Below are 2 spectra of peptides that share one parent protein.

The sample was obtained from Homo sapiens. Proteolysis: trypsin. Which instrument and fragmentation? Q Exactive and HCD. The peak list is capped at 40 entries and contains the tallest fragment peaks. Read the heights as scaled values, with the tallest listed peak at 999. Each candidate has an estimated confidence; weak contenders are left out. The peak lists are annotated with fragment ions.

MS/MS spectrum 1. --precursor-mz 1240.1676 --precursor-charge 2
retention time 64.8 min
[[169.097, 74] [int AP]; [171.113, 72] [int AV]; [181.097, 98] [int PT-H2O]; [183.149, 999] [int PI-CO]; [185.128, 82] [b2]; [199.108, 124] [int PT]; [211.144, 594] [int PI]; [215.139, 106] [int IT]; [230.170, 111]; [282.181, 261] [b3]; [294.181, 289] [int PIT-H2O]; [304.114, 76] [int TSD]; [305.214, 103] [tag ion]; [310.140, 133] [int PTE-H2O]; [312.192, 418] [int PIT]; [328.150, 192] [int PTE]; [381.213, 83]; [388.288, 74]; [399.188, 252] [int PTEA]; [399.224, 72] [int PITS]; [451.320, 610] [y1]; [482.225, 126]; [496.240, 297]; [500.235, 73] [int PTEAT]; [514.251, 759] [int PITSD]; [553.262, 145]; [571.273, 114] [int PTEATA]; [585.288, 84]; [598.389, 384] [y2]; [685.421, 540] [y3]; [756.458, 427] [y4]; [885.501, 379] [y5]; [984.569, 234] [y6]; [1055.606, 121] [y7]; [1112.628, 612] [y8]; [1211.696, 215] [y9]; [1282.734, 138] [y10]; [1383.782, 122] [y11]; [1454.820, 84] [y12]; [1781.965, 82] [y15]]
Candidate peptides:
- LAPITSDPTEATAVGAVEASFK[TMTpro] (0.99)

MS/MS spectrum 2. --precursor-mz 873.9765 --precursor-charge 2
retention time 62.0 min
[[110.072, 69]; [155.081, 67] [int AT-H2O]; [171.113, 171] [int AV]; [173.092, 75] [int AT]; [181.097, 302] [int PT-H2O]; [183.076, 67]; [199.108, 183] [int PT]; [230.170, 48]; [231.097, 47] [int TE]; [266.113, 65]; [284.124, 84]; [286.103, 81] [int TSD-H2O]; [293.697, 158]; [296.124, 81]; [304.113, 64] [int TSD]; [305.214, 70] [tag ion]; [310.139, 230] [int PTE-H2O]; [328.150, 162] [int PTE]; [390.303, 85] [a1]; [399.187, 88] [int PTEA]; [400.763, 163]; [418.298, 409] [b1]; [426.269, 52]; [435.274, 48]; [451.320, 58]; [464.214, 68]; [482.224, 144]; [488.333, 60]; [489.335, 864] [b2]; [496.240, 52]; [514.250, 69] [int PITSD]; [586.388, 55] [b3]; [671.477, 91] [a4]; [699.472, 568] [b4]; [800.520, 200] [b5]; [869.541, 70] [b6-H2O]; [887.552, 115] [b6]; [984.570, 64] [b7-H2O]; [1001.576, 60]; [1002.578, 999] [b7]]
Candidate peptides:
- [TMTpro]-LAPITSDPTEATAVG (0.99)

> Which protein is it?
Pyruvate kinase PKM (PKM, P14618).

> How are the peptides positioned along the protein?
LAPITSDPTEATAVG (401-415), LAPITSDPTEATAVGAVEASFK (401-422).

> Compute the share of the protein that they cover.
The peptides include 22 of the 531 residues of the protein (4%).